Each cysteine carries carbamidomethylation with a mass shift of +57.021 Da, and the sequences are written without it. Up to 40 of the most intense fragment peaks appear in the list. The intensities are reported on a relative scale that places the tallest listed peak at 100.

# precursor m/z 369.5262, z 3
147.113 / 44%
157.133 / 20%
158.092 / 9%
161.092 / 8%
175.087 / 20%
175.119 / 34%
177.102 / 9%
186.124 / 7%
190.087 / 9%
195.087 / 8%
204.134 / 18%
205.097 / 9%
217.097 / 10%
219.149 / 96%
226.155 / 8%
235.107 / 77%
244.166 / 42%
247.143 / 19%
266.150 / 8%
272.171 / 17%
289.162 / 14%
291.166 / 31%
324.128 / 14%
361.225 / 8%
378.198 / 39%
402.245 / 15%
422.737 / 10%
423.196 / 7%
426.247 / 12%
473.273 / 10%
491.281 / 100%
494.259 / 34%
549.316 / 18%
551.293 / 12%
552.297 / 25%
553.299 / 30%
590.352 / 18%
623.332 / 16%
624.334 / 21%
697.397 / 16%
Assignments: {"235.107": "a2", "147.113": "y1", "697.397": "y6", "422.737": "y7^2"}
First choice: DFFGEHVKK
Assignment confidence: probable, 90%
Modifications: none; Theoretical neutral mass: 1105.5556 Da; Matched intensity: 16%; Cleavages seen: 3 of 8; Organism: Rattus norvegicus; Precursor neutral mass: 1105.557 Da

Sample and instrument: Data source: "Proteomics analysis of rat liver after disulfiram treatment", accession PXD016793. Species sampled: Rattus norvegicus. The study asks how long-term dietary disulfiram changes the liver proteome in relation to its anti-obesity effects. Male Sprague-Dawley rats were fed standard diet alone or supplemented with a low or high dose of disulfiram for 12 weeks (8 per group). Livers were analysed by label-free proteomics. Recorded for this sample: strain: Sprague-Dawley; material: liver; treatment: none (standard diet alone); dose: 0 mg/kg body weight; medium: standard diet; time: 12 weeks. The digest was prepared with trypsin. Run on Q Exactive, fragmented with HCD.